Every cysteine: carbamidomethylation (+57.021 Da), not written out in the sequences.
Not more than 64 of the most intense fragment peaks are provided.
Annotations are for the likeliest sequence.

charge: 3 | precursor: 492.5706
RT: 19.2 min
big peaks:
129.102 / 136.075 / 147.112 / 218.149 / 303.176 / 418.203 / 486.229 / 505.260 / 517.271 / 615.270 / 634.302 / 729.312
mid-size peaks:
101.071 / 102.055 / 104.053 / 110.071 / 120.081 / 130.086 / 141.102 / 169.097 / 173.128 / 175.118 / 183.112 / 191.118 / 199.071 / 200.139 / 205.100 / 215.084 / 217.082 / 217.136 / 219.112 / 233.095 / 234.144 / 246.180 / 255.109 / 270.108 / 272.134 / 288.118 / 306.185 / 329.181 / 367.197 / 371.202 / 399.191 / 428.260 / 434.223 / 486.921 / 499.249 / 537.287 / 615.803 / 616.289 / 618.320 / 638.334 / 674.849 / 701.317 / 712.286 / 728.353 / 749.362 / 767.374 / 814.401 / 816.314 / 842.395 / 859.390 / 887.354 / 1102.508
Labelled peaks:
147.112	y(1)+ +K
218.149	y(2)+ +A
434.223	y(4)+ +SE
505.260	y(5)+ +A
634.302	y(6)+ +E
272.134	b(2)+ +DR
371.202	b(3)+ +V
486.229	b(4)+ +D
615.270	b(5)+ +E
729.312	b(6)+ +N
842.395	b(7)+ +I
129.102	y(1)-H2O+
130.086	y(1)-NH3+
200.139	y(2)-H2O+
329.181	y(3)-H2O+
616.289	y(6)-H2O+
255.109	b(2)-NH3+
712.286	b(6)-NH3+
701.317	a(6)+
814.401	a(7)+
270.108	internal EAS-H2O
288.118	internal EAS
102.055	imm. E
Putative peptide: DRVDENIEASEAK
Conf.: very high, 99%
Formula: C59H98N18O26 | Precursor mass error: +0.0 ppm | Share of listed intensity explained: 51% | Precursor neutral mass: 1474.690 Da

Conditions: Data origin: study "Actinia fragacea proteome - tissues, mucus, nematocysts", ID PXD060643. In terms of species, the sample is from Actinia fragacea. The sample: extract: SDT buffer protein extract, trypsin digest. The protein sample was treated with trypsin for digestion. MS/MS on Q Exactive HF, fragmentation by HCD.